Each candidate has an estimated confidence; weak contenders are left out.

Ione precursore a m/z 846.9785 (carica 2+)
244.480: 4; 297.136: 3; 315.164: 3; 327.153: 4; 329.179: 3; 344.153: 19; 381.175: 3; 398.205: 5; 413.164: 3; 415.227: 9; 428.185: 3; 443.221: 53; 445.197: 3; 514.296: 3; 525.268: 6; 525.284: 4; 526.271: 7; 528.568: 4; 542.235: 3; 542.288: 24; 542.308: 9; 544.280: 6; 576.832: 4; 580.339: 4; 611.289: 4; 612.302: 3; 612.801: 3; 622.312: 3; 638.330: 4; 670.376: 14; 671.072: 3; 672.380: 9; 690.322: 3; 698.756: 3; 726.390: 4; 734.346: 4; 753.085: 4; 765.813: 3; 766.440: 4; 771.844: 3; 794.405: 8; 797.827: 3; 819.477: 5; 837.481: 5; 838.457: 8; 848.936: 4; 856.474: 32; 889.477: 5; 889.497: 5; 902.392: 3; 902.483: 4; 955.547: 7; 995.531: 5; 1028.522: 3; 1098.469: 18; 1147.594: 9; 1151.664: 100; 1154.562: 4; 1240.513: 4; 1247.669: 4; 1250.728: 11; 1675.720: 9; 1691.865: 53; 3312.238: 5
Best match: (+57.02)-GTAGVVPVVPGEVEVVK
Certainty: 0.40
Other contenders: none
Ions assigned: 329.179 is internal-TAGV | 344.153 is b4+ | 415.227 is a5+ | 443.221 is b5+ | 514.296 is a6+ | 542.288 is b6+ | 819.477 is b9-H2O+ | 837.481 is b9+ | 838.457 is p-NH3++ | 856.474 is y8+ | 955.547 is y9+ | 1151.664 is y11+ | 1250.728 is y12+

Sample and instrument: Taxon: Mus musculus. Sample conditions: material: sperm; genotype: Lrrc23 knockout; extract: urea lysate, trypsin digest. The enzyme used for digestion was trypsin. Spectrometer: timsTOF Pro.